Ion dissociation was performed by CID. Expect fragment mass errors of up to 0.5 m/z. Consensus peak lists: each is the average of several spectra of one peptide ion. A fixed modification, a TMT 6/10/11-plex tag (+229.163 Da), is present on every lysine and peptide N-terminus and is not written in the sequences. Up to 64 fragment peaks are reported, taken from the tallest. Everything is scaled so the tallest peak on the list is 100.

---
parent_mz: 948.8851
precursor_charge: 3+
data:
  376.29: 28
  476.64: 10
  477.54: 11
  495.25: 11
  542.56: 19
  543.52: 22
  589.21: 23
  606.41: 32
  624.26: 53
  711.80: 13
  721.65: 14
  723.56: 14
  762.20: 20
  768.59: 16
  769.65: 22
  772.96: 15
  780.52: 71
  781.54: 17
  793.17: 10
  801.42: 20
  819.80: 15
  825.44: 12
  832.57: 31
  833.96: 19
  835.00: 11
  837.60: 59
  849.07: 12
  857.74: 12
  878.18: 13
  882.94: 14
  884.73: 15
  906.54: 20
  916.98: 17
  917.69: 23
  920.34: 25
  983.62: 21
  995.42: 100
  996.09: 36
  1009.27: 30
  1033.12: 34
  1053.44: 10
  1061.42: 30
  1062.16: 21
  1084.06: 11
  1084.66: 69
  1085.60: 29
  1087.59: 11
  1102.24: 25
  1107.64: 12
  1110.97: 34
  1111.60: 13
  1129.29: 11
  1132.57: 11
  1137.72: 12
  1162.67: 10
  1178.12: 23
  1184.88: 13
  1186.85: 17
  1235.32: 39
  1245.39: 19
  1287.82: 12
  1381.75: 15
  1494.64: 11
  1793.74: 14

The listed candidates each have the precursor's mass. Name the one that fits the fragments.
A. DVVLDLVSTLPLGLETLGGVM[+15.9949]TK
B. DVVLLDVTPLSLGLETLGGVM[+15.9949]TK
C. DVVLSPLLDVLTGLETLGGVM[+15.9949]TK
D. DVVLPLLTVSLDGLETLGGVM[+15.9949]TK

The answer is B.

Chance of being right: 0.99
Ion assignments: 780.52 [y5] | 1084.66 [b8] | 837.60 [y6] | 624.26 [y3] | 1235.32 [b22^2] | 1033.12 [b18^2] | 1110.97 [b20^2] | 606.41 [y3-H2O] | 832.57 [y14^2] | 1085.60 [b8+i] | 376.29 [y1] | 1102.24 [b20-H2O^2] | 543.52 [b3] | 769.65 [b5] | 983.62 [b7] | 781.54 [y5+i] | 884.73 [b6] | 1381.75 [b11] | 723.56 [y4] | 1184.88 [b21^2] | 477.54 [y2] | 1162.67 [y9-H2O]